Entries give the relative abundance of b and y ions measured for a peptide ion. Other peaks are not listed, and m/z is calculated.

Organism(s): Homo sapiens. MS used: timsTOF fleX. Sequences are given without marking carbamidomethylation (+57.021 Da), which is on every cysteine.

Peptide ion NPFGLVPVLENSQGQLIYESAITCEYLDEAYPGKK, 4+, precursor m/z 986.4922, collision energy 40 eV
212.103=60% <b2>
529.277=49% <b5>
592.303=46% <y10 2+>
628.345=59% <b6>
663.382=19% <y6>
725.398=36% <b7>
824.466=48% <b8>
879.424=56% <y15 2+>
907.452=16% <y8>
937.551=71% <b9>
987.462=55% <y17 2+>
1066.593=38% <b10>
1068.993=100% <y18 2+>
1125.535=26% <y19 2+>
1180.636=23% <b11>
1182.077=73% <y20 2+>
1183.599=12% <y10>
1246.107=21% <y21 2+>
1267.668=30% <b12>
1274.617=45% <y22 2+>
1338.647=50% <y23 2+>
1439.184=45% <y25 2+>
1503.705=62% <y26 2+>

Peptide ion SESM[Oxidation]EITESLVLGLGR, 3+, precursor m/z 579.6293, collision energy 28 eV
345.224=50% <y3>
402.246=64% <y4>
451.149=54% <b4>
472.282=72% <y9 2+>
515.330=57% <y5>
522.806=100% <y10 2+>
580.192=80% <b5>
614.398=71% <y6>
693.276=60% <b6>
727.482=18% <y7>
794.324=66% <b7>
814.515=32% <y8>
923.366=47% <b8>
1010.398=81% <b9>
1044.605=57% <y10>
1123.482=76% <b10>
1286.731=34% <y12>

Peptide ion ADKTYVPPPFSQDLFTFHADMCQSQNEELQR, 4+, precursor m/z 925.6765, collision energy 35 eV
303.178=18% <y2>
315.166=14% <b3>
388.203=26% <b7 2+>
416.214=14% <b4>
416.262=9% <y3>
436.729=14% <b8 2+>
458.728=31% <y7 2+>
485.256=27% <b9 2+>
502.244=20% <y8 2+>
545.304=21% <y4>
558.790=20% <b10 2+>
566.273=21% <y9 2+>
579.277=3% <b5>
602.306=34% <b11 2+>
646.288=19% <y10 2+>
666.335=31% <b12 2+>
674.347=13% <y5>
678.346=100% <b6>
711.809=19% <y11 2+>
723.849=17% <b13 2+>
775.398=15% <b7>
780.391=28% <b14 2+>
788.390=31% <y6>
853.925=17% <b15 2+>
872.451=12% <b8>
904.449=16% <b16 2+>
916.448=15% <y7>
946.904=10% <y15 2+>
997.428=37% <y16 2+>
1003.480=28% <y8>
1070.962=47% <y17 2+>
1116.572=9% <b10>
1127.504=23% <y18 2+>
1131.539=13% <y9>
1139.544=15% <b20 2+>
1185.018=26% <y19 2+>
1203.604=15% <b11>
1205.065=28% <b21 2+>
1249.047=33% <y20 2+>
1285.080=22% <b22 2+>
1292.563=17% <y21 2+>
1349.109=16% <b23 2+>
1414.624=16% <y23 2+>
1422.610=11% <y11>
1456.655=12% <b25 2+>
1463.150=19% <y24 2+>
1511.677=16% <y25 2+>

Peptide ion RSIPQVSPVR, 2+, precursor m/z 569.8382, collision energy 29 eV
357.224=76% <b3>
371.240=41% <y3>
458.272=57% <y4>
582.336=100% <b5>
681.404=60% <b6>
685.399=48% <y6>
768.436=16% <b7>
782.452=62% <y7>
895.536=52% <y8>
964.557=59% <b9>
982.568=52% <y9>

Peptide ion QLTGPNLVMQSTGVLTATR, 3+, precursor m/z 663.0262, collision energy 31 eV
343.198=58% <b3>
400.219=66% <b4>
448.251=91% <y4>
561.336=41% <y5>
611.315=47% <b6>
660.404=45% <y6>
717.425=60% <y7>
724.399=54% <b7>
818.473=63% <y8>
822.941=53% <y16 2+>
823.467=54% <b8>
873.464=66% <y17 2+>
905.505=53% <y9>
954.508=100% <b9>
1033.564=56% <y10>
1082.566=34% <b10>
1164.604=36% <y11>

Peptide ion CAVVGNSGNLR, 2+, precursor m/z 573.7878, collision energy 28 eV
232.075=73% <b2>
331.143=85% <b3>
430.212=88% <b4>
487.233=53% <b5>
546.299=34% <y5>
660.342=92% <y6>
717.364=57% <y7>
816.432=100% <y8>
915.501=51% <y9>

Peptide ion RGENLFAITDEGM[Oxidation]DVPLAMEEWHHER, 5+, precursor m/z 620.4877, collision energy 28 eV
451.248=88% <b8 2+>
457.215=74% <b4>
501.772=63% <b9 2+>
570.299=38% <b5>
578.279=22% <y4>
612.764=100% <y9 2+>
669.306=55% <y10 2+>
717.368=80% <b6>
717.833=87% <y11 2+>
767.367=44% <y12 2+>
788.405=68% <b7>
893.401=38% <y6>
901.489=35% <b8>
926.909=50% <y15 2+>
1002.537=46% <b9>
1664.758=28% <b15>

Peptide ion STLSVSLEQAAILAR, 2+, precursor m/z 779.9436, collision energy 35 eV
246.156=41% <y2>
359.240=100% <y3>
389.203=86% <b4>
472.324=38% <y4>
488.271=22% <b5>
543.361=7% <y5>
575.304=36% <b6>
614.398=42% <y6>
742.457=87% <y7>
817.430=37% <b8>
871.500=7% <y8>
945.489=31% <b9>
984.584=58% <y9>
1016.526=43% <b10>
1071.616=65% <y10>
1087.563=20% <b11>
1170.684=44% <y11>
1257.716=29% <y12>
1313.731=19% <b13>

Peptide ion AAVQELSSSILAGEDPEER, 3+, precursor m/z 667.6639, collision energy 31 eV
370.208=13% <b4>
451.696=31% <y8 2+>
499.251=17% <b5>
508.238=30% <y9 2+>
530.257=17% <y4>
612.335=18% <b6>
645.284=20% <y5>
695.328=22% <y13 2+>
699.367=26% <b7>
774.326=29% <y6>
786.399=28% <b8>
816.392=9% <y15 2+>
831.348=100% <y7>
873.431=21% <b9>
880.421=24% <y16 2+>
902.385=35% <y8>
986.515=20% <b10>
1015.469=20% <y9>
1099.599=17% <b11>
1128.553=24% <y10>
1227.658=9% <b13>
1389.649=7% <y13>

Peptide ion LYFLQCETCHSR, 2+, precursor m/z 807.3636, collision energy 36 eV
262.151=40% <y2>
277.155=19% <b2>
399.210=60% <y3>
424.223=52% <b3>
537.307=100% <b4>
559.241=7% <y4>
660.288=7% <y5>
789.331=56% <y6>
825.396=75% <b6>
949.361=43% <y7>
954.439=24% <b7>
1077.420=34% <y8>
1190.504=20% <y9>
1215.517=60% <b9>
1337.573=38% <y10>